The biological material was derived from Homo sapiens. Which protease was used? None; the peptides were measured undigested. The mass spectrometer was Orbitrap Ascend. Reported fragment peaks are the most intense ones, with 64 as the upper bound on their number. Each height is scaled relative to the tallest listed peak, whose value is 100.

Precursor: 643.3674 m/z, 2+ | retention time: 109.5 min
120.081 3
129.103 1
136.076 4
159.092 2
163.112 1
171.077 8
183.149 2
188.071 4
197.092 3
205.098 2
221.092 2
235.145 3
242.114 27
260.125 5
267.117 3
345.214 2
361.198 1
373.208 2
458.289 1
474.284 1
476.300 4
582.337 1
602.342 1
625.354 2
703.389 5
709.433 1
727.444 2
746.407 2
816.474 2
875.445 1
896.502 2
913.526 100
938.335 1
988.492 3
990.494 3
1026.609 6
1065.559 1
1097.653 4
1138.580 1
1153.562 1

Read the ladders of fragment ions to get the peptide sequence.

The neutral mass calculated from the precursor m/z 643.3674 and charge 2+ is 1284.720 Da.

With water plus a proton (19.018) as the starting point, the y ladder from the C-terminus reads:
y1 205.098: +186.080 = W
y2 361.198: +156.100 = R
y3 474.284: +113.086 = L/I
y4 602.342: +128.058 = Q
y5 703.389: +101.047 = T
y6 816.474: +113.085 = L/I
y7 913.526: +97.052 = P
y8 1026.609: +113.083 = L/I
y9 1097.653: +71.044 = A
From the end of the y ladder to the whole peptide (MH+): 188.07 = a mass that would fit G + M, or S + T

b series, N-terminal residue first, counted from a proton (1.007):
b? 260.125: +259.118 = a mass that would fit C + R, or K + M, or M + Q
b? 373.208: +113.083 = L/I

So far the sequence reads (188.07 Da)ALPLTQLRW, with masses in place of the unread parts. L = Leu or Ile.

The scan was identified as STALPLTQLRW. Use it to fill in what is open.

- ST: calculated 188.080, observed 188.07
Peptide mass: 1284.719 Da (calculated).

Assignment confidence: confident
Assigned peaks: 159.09 (W immonium), 171.08 (b2-H2O), 205.10 (y1), 242.11 (b3-H2O), 260.13 (b3), 345.21 (a4), 361.20 (y2), 373.21 (b4), 474.28 (y3), 602.34 (y4), 703.39 (y5), 709.43 (internal-PLTQLR), 816.47 (y6), 896.50 (y7-NH3), 913.53 (y7), 1026.61 (y8), 1097.65 (y9)